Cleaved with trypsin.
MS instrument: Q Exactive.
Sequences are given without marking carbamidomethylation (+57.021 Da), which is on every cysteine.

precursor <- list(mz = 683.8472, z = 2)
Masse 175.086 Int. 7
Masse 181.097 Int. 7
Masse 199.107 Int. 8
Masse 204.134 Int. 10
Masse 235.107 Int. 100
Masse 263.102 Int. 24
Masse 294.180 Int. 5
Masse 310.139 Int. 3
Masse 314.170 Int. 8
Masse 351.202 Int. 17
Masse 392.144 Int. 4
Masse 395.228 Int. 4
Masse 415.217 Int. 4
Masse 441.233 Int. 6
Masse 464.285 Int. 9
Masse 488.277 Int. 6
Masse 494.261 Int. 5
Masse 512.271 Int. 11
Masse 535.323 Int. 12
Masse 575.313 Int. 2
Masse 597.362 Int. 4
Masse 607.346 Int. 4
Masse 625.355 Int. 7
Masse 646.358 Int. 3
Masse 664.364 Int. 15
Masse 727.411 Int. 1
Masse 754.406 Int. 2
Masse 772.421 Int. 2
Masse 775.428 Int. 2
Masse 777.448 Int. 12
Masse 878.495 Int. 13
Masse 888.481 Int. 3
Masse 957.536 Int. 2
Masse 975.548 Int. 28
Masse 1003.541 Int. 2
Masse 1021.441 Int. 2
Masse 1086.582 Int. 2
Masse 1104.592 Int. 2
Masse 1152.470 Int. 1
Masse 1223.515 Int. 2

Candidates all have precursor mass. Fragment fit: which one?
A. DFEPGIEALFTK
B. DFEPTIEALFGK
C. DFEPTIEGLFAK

B, i.e. DFEPTIEALFGK.

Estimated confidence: 0.99
Peak labels: y2 +GK at 204.134 | y3 +F at 351.202 | y4 +L at 464.285 | y5 +A at 535.323 | y6 +E at 664.364 | y7 +I at 777.448 | y8 +T at 878.495 | y9 +P at 975.548 | y9++ at 488.277 | y10 +E at 1104.592 | b2 +DF at 263.102 | b3 +E at 392.144 | y6-H2O at 646.358 | y9-H2O at 957.536 | y10-H2O at 1086.582 | a2 at 235.107 | int(PT-H2O) at 181.097 | int(PT) at 199.107 | int(IEA) at 314.170 | int(TIEA) at 415.217 | int(EPTI) at 441.233 | int(PTIEA) at 512.271 | int(PTIEAL) at 625.355